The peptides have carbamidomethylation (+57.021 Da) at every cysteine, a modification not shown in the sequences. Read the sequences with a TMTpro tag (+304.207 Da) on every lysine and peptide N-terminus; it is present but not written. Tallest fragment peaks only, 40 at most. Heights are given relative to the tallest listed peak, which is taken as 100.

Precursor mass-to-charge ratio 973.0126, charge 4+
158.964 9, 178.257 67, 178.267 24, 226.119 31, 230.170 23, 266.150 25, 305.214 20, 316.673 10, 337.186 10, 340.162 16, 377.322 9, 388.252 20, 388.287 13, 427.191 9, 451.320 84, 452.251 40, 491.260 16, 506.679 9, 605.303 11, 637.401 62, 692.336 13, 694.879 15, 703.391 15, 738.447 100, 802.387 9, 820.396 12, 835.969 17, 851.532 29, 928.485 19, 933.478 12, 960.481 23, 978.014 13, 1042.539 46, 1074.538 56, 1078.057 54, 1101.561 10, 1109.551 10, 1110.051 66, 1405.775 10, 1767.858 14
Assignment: M[Oxidation]PTFESEETKDVEAPPAPQNSQLTWK (highly likely, 90%)
PTMs: oxidation on M1; Molecular formula: C154[13C]21H273N35[15N]6O55S; Calculated mass: 3888.0073 Da; Error: +3.6 ppm; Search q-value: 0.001; Species: Mus musculus; Observed mass: 3888.021 Da
Assignments: {"738.447": "y3", "451.320": "y1", "1110.051": "b14++", "637.401": "y2", "1074.538": "b13++", "452.251": "b1", "226.119": "internal PQ", "851.532": "y4", "266.150": "internal APP", "960.481": "b11++", "305.214": "whole tag", "835.969": "y12++", "340.162": "internal PQN", "491.260": "internal PPAPQ", "694.879": "y9-NH3++", "703.391": "y9++", "605.303": "internal PPAPQN", "1405.775": "y9", "337.186": "internal APPA", "427.191": "internal PQNS"}

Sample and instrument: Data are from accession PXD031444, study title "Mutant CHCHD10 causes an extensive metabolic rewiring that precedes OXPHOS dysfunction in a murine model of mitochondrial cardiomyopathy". Taxonomy: Mus musculus. Conditions of this sample: material: heart. Enzyme: trypsin. Setup: Orbitrap Fusion Lumos, HCD.